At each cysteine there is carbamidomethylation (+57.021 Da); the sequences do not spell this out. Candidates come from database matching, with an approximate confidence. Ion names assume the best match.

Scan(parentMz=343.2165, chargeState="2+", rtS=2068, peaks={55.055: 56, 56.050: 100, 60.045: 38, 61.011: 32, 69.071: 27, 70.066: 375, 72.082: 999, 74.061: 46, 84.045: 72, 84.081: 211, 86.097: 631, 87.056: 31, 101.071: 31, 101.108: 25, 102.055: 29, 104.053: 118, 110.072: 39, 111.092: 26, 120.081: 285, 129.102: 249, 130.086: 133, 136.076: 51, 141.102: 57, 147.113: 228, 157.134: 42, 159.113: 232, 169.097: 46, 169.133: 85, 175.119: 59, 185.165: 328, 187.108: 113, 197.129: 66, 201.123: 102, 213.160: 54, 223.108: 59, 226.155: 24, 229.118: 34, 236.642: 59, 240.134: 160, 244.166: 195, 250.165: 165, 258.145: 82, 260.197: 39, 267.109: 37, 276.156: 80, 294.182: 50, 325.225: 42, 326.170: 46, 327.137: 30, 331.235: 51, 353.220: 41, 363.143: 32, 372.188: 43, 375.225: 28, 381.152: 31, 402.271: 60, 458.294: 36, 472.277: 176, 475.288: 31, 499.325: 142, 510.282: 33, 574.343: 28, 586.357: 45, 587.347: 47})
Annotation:
| m/z | ion |
|---|---|
| 147.113 | y1 +K |
| 260.197 | y2 +L |
| 331.235 | y3 +A |
| 402.271 | y4 +A |
| 499.325 | y5 +P |
| 250.165 | y5++ |
| 586.357 | y6 +S |
| 187.108 | b2 +VS |
| 129.102 | y1-H2O |
| 130.086 | y1-NH3 |
| 169.097 | b2-H2O |
| 159.113 | a2 |
| 240.134 | int PAA |
| 353.220 | int PAAL |
| 60.045 | immonium S |
| 70.066 | immonium P |
| 72.082 | immonium V |
| 84.081 | immonium K-NH3 |
| 86.097 | immonium L/I |
| 101.108 | immonium K |
Match: VSPAALK
Confidence in the match: 99%
Elemental formula: C31H56N8O9
Monoisotopic mass: 684.4170 Da
Precursor error: +2.1 ppm
Intensity explained: 57%
Bond coverage: 6 of 6
Protein: Pyrroline-5-carboxylate reductase 2 (Pycr2, Q922Q4)
Position in protein: 277-283
Precursor neutral mass: 684.418 Da
Residues the ladder does not order: none

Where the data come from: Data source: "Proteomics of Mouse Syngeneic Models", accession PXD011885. The sample was prepared from Mus musculus. Conditions of this sample: strain: LLCsr; tumor type: lung cancer; extract: membrane-enriched fraction. The digestion used trypsin. The peptide ions were fragmented by HCD; the mass spectrometer was Q Exactive.